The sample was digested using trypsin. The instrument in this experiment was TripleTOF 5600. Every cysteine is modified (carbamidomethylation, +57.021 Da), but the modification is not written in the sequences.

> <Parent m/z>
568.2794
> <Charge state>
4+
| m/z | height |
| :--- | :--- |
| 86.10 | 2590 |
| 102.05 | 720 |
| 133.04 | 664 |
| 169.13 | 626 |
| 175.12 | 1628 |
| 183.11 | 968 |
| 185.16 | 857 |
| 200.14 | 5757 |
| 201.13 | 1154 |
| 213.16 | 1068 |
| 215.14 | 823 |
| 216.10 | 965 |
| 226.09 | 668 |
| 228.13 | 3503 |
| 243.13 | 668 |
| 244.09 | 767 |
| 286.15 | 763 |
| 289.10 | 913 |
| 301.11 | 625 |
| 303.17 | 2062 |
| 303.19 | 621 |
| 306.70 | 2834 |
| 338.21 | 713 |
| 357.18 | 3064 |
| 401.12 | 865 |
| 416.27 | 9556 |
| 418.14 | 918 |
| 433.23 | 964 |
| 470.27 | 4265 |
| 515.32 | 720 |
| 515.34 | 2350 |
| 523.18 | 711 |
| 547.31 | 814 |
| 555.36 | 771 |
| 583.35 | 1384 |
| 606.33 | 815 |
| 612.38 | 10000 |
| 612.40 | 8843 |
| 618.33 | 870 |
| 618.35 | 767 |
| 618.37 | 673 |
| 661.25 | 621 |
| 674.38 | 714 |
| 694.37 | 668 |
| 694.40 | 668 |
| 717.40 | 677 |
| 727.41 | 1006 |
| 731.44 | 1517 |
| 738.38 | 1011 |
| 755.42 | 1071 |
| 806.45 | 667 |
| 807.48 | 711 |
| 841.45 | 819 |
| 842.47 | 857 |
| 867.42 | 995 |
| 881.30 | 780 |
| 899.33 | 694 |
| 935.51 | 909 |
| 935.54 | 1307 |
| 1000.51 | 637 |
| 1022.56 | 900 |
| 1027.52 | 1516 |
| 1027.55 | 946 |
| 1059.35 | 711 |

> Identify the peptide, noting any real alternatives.
1) NIELICQENEGENDPVLQR: 0.99

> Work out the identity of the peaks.
86.10 [imm L/I] | 175.12 [y1+] | 200.14 [a2+] | 213.16 [int VL] | 216.10 [int EN-CO] | 228.13 [b2+] | 244.09 [int EN] | 286.15 [y2-NH3+] | 301.11 [int NEG] | 303.17 [y2+] | 306.70 [y5++] | 357.18 [b3+] | 416.27 [y3+] | 418.14 [int CQE] | 470.27 [b4+] | 583.35 [b5+] | 612.38 [y5+] | 727.41 [y6+] | 841.45 [y7+] | 1027.52 [y9+]

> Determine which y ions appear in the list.
y1, y2, y3, y5, y6, y7 and y9.

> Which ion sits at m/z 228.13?
The signal at m/z 228.13 corresponds to b2+, namely the first 2 residues (NI), charge 1+.

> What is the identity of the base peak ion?
For m/z 612.38, the assignment is y5+: the last 5 residues (PVLQR), charge 1+.